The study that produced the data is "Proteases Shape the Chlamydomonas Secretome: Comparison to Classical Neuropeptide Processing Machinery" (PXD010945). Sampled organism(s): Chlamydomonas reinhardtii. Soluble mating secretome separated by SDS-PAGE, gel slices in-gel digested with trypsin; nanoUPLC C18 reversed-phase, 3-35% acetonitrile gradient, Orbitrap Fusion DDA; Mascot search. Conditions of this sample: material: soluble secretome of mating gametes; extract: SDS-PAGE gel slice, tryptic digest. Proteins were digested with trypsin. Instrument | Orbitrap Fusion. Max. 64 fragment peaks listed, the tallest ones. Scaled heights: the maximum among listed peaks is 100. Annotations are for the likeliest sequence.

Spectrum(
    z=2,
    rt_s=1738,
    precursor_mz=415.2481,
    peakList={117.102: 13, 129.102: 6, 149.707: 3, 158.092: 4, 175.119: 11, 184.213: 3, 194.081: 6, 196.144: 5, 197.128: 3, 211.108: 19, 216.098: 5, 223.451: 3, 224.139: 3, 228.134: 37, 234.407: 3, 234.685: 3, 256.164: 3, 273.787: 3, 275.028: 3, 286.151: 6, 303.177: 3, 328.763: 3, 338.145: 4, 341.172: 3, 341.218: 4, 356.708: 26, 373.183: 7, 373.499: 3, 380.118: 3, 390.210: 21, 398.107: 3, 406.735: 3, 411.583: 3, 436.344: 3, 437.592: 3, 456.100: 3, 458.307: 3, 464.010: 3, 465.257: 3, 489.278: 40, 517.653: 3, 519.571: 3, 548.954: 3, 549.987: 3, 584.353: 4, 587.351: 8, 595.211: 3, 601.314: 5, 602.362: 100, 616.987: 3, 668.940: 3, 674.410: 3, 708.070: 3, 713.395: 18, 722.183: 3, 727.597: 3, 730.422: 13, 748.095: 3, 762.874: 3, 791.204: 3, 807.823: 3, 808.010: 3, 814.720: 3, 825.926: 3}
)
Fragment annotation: y1 +R 175.12; y2 +Q 303.18; y3 +S 390.21; y4 +V 489.28; y5 +I 602.36; y6 +Q 730.42; b2 +VQ 228.13; b3 +I 341.22; y1-NH3 158.09; y2-NH3 286.15; y3-NH3 373.18; y5-H2O 584.35; y6-NH3 713.40; y6-H2O^2+ 356.71; b2-NH3 211.11; precursor-NH3^2+ 406.74; internal SQ 216.10
Proposed peptide: VQIVSQR
Conf.: confident
Molecular formula: C35H64N12O11
Calculated mass: 828.4818 Da
Precursor mass error: -0.1 ppm
Matched intensity: 67%
Neutral mass: 828.482 Da
Residues the ladder does not order: none